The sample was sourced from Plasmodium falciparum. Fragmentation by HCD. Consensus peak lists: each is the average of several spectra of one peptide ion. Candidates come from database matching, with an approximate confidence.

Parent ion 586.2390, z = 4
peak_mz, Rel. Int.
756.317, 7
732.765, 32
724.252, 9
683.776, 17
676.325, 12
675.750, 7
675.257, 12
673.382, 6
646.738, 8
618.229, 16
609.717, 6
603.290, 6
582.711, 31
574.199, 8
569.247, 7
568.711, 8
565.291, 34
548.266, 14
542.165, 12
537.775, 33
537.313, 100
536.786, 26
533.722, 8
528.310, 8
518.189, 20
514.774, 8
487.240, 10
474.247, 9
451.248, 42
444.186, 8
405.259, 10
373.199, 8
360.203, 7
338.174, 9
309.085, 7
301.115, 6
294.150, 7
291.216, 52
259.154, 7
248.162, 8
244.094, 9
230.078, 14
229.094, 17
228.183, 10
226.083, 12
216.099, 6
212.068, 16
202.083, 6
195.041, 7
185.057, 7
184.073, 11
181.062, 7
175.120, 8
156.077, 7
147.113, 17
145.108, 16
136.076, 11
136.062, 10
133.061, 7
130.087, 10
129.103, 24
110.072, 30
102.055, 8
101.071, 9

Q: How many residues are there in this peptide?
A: Length: 18 residues.

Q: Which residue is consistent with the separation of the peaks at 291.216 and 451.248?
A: Delta = 160.032; match: cysteine (C) with carbamidomethylation (residue mass 160.031).

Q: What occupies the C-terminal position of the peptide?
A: K (lysine).

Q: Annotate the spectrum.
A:
291.216	y(1) +K(itraq4)
451.248	y(2) +C(cam)
565.291	y(3) +N
542.165	b(3) +(itraq4)-S(ph)DD
518.189	b(7)++
582.711	b(8)++ +E
618.229	b(9)++ +A
646.738	b(10)++ +G
675.257	b(11)++ +G
732.765	b(12)++ +D
548.266	y(3)-NH3
676.325	y(4)-NH3
444.186	b(3)-H3PO4
533.722	b(8)-H3PO4++
574.199	b(8)-NH3++
609.717	b(9)-NH3++
683.776	b(12)-H3PO4++
724.252	b(12)-NH3++
216.099	int(DQ-CO)
230.078	int(GGD)
244.094	int(DQ)
301.115	int(DAN)
101.071	imm. Q
102.055	imm. E
110.072	imm. H
145.108	tag ion
675.750	b(11)++ isotope

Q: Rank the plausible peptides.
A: {"(itraq4)-S(ph)DDQNHNEAGGDANQNC(cam)K(itraq4)": "99%"}

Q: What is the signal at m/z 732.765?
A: m/z 732.765 is assigned as b(12)++, that is, the first 12 residues (SDDQNHNEAGGD), charge 2+.

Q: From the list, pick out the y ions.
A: y1, y2 and y3.

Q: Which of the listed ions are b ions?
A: b3, b7, b8, b9, b10, b11 and b12.